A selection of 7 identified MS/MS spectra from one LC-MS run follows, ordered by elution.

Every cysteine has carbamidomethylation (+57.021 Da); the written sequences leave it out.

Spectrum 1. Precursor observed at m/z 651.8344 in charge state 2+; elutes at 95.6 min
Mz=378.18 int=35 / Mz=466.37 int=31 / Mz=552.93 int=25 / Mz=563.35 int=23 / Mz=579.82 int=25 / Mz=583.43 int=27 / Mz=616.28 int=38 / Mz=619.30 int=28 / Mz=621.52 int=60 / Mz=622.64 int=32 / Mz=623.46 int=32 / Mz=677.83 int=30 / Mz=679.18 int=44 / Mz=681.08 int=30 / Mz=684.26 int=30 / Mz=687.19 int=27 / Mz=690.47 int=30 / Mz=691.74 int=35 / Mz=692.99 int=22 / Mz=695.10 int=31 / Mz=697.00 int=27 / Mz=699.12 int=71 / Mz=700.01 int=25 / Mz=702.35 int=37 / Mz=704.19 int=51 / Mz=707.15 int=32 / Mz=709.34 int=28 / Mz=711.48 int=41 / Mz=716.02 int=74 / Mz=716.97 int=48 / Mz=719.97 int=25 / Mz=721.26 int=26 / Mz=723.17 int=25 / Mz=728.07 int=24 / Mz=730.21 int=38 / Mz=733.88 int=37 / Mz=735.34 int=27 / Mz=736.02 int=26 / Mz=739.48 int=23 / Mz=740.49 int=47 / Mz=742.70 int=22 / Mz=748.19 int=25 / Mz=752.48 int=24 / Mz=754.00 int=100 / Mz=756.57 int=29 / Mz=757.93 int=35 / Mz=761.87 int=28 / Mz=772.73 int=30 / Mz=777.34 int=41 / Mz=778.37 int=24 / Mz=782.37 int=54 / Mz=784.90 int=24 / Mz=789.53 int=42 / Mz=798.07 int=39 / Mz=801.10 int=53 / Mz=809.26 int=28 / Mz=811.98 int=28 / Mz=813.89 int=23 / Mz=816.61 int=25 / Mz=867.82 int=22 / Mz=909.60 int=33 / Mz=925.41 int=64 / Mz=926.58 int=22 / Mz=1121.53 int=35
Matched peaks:
378.18 → y3
619.30 → y5
782.37 → y6
684.26 → b5
925.41 → b7
1121.53 → b9
926.58 → b7 isotope
What it could be:
1. DIEYYKIPVY (0.90)
Precursor mass error: -0.1 ppm
Protein: Septin homolog spn3 (spn3, P48008)
Position in protein: 181-190

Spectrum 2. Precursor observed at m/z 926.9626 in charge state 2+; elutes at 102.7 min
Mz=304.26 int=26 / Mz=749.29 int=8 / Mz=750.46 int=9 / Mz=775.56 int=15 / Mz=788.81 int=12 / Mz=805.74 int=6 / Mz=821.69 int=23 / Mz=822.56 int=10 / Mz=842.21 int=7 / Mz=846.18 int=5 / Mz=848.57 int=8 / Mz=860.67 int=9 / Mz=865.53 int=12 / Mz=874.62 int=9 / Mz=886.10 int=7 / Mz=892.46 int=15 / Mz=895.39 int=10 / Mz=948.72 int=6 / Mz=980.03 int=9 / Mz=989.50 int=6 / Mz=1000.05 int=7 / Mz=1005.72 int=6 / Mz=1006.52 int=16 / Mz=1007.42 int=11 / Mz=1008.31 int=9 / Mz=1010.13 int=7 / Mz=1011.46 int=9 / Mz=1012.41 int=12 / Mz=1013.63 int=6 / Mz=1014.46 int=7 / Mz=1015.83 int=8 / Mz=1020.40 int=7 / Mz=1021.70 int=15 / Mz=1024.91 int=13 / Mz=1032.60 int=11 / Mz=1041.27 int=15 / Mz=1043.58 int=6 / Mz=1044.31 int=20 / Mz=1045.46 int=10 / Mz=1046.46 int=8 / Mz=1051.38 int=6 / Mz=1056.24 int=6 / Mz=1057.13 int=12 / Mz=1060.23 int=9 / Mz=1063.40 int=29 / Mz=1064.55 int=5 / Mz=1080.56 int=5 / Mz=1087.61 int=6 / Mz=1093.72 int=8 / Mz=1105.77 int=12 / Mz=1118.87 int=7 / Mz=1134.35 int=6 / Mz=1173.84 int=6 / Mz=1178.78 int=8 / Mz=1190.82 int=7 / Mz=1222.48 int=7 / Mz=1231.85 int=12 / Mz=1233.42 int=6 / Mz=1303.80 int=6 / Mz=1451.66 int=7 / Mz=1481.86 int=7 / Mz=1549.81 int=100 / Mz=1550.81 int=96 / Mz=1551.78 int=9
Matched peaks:
304.26 → y3
749.29 → y7
848.57 → y8
1011.46 → y9
1481.86 → y13
1005.72 → b9
1549.81 → b14
775.56 → b14++
874.62 → b16++
860.67 → y16-H2O++
1087.61 → b10-NH3
1550.81 → b14 isotope
What it could be:
1. DANAPLM[+15.9949]IYVSKMVPTS (0.90)
Precursor mass error: -0.2 ppm
Protein: Elongation factor 2 (eft201, O14460)
Position in protein: 373-389

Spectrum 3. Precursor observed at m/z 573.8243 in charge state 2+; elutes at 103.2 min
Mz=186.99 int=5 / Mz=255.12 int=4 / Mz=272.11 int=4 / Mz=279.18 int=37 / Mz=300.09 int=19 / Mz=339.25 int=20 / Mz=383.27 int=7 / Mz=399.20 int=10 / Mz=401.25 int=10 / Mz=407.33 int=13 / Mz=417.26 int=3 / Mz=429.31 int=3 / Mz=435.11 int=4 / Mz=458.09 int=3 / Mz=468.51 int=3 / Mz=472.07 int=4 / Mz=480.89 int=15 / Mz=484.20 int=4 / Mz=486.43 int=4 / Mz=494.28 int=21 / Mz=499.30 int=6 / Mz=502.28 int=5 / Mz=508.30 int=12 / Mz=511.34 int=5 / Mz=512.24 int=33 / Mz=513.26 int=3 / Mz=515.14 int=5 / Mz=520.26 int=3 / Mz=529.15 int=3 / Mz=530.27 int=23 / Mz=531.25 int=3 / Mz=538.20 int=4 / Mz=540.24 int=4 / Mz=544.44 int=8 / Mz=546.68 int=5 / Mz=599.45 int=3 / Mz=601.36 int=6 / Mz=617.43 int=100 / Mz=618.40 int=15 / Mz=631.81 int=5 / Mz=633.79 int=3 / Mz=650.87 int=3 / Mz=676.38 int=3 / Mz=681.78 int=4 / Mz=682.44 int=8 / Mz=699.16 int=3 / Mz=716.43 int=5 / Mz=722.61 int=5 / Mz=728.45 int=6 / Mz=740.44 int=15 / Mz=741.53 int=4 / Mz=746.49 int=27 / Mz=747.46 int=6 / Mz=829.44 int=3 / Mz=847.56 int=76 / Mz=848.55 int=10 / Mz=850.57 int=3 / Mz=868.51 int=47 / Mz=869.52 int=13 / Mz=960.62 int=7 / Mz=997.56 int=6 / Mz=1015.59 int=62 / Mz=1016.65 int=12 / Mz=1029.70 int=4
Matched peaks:
279.18 → y2
407.33 → y3
520.26 → y4
617.43 → y5
746.49 → y6
847.56 → y7
960.62 → y8
480.89 → y8++
300.09 → b3
401.25 → b4
530.27 → b5
740.44 → b7
868.51 → b8
1015.59 → b9
508.30 → b9++
728.45 → y6-H2O
829.44 → y7-H2O
383.27 → b4-H2O
512.24 → b5-H2O
850.57 → b8-H2O
997.56 → b9-H2O
272.11 → a3
513.26 → b5-H2O isotope
531.25 → b5 isotope
618.40 → y5 isotope
741.53 → b7 isotope
747.46 → y6 isotope
848.55 → y7 isotope
869.52 → b8 isotope
1016.65 → b9 isotope
What it could be:
1. DAITEPLKFI (0.99)
Precursor mass error: +0.7 ppm
Protein: Elongation factor 1-gamma (tef3, P40921)
Position in protein: 199-208

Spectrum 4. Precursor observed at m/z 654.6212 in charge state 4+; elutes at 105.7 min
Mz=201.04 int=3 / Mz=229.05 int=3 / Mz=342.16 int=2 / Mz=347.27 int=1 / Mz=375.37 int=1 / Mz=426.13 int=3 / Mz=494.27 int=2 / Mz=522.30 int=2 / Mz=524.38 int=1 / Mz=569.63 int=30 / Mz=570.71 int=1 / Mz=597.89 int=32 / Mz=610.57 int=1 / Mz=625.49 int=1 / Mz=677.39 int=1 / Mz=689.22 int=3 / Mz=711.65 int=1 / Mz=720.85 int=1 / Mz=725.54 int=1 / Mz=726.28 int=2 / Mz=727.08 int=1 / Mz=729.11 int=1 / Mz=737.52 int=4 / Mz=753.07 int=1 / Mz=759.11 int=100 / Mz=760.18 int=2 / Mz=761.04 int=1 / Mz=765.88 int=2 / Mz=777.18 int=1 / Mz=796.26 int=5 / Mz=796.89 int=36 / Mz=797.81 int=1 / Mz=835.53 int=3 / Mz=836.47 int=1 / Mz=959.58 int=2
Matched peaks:
835.53 → y7
569.63 → y16+++
759.11 → y21+++
796.89 → y22+++
229.05 → b2
342.16 → b3
796.26 → b7
737.52 → y13-H2O++
201.04 → a2
836.47 → y7 isotope
What it could be:
1. DILPIM[+15.9949]PLGSAKQLSSLPELLHRA (0.90)
Precursor mass error: +1.5 ppm
Protein: Putative D-3-phosphoglycerate dehydrogenase (SPCC364.07, P87228)
Position in protein: 225-248

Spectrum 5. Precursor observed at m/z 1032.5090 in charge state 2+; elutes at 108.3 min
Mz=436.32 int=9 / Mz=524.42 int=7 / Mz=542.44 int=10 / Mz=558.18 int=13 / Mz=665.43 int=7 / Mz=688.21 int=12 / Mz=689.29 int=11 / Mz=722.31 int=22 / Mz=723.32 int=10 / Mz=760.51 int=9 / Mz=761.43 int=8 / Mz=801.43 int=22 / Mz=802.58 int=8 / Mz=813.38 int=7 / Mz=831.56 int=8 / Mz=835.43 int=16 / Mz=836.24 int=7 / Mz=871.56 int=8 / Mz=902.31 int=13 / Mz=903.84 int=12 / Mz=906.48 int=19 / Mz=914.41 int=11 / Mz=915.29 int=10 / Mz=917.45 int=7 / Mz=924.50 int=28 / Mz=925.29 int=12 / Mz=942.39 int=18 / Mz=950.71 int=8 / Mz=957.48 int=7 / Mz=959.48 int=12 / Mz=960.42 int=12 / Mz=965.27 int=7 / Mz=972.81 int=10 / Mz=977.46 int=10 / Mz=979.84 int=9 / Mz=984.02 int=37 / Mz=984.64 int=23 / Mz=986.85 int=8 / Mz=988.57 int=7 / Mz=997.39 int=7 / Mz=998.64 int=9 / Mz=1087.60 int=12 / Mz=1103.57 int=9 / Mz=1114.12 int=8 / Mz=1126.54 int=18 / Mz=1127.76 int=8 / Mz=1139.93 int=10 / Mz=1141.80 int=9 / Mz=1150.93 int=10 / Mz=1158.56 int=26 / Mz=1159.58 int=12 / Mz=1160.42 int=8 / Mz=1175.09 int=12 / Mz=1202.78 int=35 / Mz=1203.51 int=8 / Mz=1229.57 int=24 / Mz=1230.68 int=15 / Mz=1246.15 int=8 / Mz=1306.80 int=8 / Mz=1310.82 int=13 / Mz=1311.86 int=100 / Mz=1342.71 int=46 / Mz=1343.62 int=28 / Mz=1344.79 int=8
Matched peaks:
436.32 → y4
665.43 → y7
722.31 → y8
835.43 → y9
906.48 → y10
977.46 → y11
917.45 → b8
1087.60 → b10
1158.56 → b11
1229.57 → b12
1342.71 → b13
988.57 → a9
959.48 → y11-H2O or b20++
723.32 → y8 isotope
836.24 → y9 isotope
1159.58 → b11 isotope
1230.68 → b12 isotope
1343.62 → b13 isotope
What it could be:
1. DTPDIKSCVAAAIGSAAFAAQ (0.99)
Precursor mass error: +2.0 ppm
Protein: Probable importin subunit beta-4 (kap123, O60100)
Position in protein: 479-499

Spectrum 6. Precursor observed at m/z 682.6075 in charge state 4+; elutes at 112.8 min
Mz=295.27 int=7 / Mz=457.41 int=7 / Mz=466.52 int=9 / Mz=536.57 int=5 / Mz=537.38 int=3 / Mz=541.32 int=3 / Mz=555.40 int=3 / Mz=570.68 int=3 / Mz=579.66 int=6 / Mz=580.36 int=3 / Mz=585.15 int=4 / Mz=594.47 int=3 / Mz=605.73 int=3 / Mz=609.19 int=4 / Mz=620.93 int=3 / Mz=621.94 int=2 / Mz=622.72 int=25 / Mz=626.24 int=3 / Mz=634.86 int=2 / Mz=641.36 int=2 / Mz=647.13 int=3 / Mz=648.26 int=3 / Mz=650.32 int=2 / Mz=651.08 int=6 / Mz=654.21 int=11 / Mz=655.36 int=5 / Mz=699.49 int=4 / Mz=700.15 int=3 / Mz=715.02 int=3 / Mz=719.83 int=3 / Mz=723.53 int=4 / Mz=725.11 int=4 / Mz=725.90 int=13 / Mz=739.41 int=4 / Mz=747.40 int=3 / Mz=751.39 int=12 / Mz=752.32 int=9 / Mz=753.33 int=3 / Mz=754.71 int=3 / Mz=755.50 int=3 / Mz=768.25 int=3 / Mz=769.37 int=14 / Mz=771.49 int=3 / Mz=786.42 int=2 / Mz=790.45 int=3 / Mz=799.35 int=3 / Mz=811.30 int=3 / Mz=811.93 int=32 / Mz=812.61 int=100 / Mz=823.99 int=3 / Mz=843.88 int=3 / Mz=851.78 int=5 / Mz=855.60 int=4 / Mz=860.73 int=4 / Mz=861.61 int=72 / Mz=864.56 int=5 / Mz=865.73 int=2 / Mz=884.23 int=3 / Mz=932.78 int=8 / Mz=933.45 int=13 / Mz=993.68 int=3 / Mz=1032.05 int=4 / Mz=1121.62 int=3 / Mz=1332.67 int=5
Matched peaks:
295.27 → y2
555.40 → y4
654.21 → y5
751.39 → y6
864.56 → y7
1121.62 → y9
466.52 → b11+++
932.78 → b15++
811.93 → b20+++
655.36 → y5 isotope
865.73 → y7 isotope
What it could be:
1. DRWRAKLNWGIPLEQLPVMEFE (0.90)
Precursor mass error: +0.2 ppm
Protein: Probable acyl-CoA desaturase (SPCC1281.06c, O94523)
Position in protein: 343-364

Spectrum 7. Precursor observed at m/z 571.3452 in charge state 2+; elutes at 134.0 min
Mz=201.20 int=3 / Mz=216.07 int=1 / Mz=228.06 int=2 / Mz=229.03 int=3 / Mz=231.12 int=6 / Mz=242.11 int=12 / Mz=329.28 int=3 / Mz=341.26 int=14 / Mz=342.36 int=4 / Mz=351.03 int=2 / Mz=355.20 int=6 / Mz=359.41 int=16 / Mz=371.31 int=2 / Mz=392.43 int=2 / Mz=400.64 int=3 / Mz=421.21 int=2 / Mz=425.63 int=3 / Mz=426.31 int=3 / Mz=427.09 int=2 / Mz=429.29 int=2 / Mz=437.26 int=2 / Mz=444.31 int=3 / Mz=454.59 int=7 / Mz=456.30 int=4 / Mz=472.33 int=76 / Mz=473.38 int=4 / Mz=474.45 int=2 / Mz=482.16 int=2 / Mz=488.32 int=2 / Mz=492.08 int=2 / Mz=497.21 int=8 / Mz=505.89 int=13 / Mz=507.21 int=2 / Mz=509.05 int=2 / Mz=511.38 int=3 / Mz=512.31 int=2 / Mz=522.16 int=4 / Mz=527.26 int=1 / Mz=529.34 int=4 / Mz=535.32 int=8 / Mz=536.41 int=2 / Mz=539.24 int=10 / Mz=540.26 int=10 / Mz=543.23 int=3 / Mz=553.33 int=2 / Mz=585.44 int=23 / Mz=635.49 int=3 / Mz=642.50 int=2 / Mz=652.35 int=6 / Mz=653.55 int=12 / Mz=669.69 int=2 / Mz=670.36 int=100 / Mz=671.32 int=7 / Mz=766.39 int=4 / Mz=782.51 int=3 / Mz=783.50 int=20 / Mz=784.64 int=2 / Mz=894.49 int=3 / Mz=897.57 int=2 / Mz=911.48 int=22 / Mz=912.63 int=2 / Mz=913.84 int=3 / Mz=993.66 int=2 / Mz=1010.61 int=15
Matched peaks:
231.12 → y2
359.41 → y3
472.33 → y4
585.44 → y5
444.31 → b4
670.36 → b6
783.50 → b7
911.48 → b8
1010.61 → b9
341.26 → y3-H2O
426.31 → b4-H2O
539.24 → b5-H2O
540.26 → b5-NH3
652.35 → b6-H2O
766.39 → b7-NH3
894.49 → b8-NH3
201.20 → a2
529.34 → a5
473.38 → y4 isotope
671.32 → b6 isotope
784.64 → b7 isotope
912.63 → b8 isotope
What it could be:
1. DITNLLLQVL (0.99)
Precursor mass error: +0.4 ppm
Protein: Heat shock protein 78, mitochondrial (hsp78, O74402)
Position in protein: 619-628

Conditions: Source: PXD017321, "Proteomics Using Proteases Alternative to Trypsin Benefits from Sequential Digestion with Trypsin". Material from Schizosaccharomyces pombe OY26 was analysed. The study compares proteases alternative to trypsin (elastase, AspN, GluC, chymotrypsin, proteinase K), alone or in sequential digestion with trypsin, for protein identification and sequence coverage in fission yeast whole cell lysates. The runs deposited here are replicate digests of one lysate with AspN or GluC. Sample details: strain: oy26; material: whole cell lysate; extract: in-gel digest with AspN. The digesting enzyme was Asp-N. Measured on LTQ Orbitrap Elite (CID). Low-resolution MS/MS; allow 0.5 m/z on fragment masses.